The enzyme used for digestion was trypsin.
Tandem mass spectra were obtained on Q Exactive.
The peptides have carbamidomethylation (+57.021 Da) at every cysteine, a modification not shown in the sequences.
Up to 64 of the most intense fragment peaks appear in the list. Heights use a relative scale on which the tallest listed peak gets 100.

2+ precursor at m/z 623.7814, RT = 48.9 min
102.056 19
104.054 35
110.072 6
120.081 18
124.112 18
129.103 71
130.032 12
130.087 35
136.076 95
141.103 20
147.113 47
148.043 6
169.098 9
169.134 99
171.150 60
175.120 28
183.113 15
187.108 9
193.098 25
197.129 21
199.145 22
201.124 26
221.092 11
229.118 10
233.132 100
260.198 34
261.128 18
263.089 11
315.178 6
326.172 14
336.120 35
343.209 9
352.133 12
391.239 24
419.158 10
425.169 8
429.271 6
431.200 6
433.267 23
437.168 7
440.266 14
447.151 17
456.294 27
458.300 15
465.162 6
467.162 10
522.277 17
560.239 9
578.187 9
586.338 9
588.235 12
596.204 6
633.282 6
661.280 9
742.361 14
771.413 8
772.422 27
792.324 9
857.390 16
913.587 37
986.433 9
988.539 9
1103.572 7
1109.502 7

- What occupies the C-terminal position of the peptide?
  Lysine [K].

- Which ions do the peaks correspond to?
  147.113	y1 +K
260.198	y2 +L
391.239	y3 +M
522.277	y4 +M
742.361	y6 +GY
857.390	y7 +D
986.433	y8 +E
261.128	b2 +M(+15.99)L
129.103	y1-H2O
130.087	y1-NH3
197.129	b2-CH4SO
326.172	b3-CH4SO
661.280	b6-CH4SO
792.324	b7-CH4SO
233.132	a2
336.120	internal DGY
352.133	internal GYM
465.162	internal EDGY
467.162	internal DGYM
102.056	immonium E
104.054	immonium M
136.076	immonium Y

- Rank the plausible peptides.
  M(+15.99)LEDGYMMLK (99%)

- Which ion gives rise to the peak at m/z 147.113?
  The peak at m/z 147.113 is assigned to y1, which represents the last residue (K), charge 1+.